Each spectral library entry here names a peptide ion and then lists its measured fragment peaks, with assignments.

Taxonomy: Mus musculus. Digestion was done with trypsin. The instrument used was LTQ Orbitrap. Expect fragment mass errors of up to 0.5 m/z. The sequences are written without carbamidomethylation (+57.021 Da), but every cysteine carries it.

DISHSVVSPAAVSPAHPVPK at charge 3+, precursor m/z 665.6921
373.4   27 <y7^2>
382.1   20
416.8   31 <y8^2>
453.5   23
497.2   20 <b10^2>
502.2   28 <y10^2>
517.0   29
524.1   34
532.9   32 <b11^2>
533.5   23
573.5   20 <b12-H2O^2>
582.6   39 <b12^2>
583.8   25
586.0   25 <y12^2>
589.8   37 <y18^3>
621.6   20
622.5   69
623.4   39
626.1   20 <b13^2>
630.5   22
639.4   20 <b6>
644.0   26
647.5   20
648.5   61 <y6>
656.7   50
657.7   34
738.5   23 <b7>
745.4   93 <y7>
746.5   45 <y7 M+1>
772.0   32 <y16^2>
778.5   25 <b16^2>
807.5   24 <b8-H2O>
832.4   100 <y8>
833.4   44 <y8 M+1>
867.9   25
876.7   70 <b18^2>
884.5   21
931.5   24 <y9>
1064.6   35 <b11>
1065.4   20 <b11 M+1>
Confidence: near certain, 99%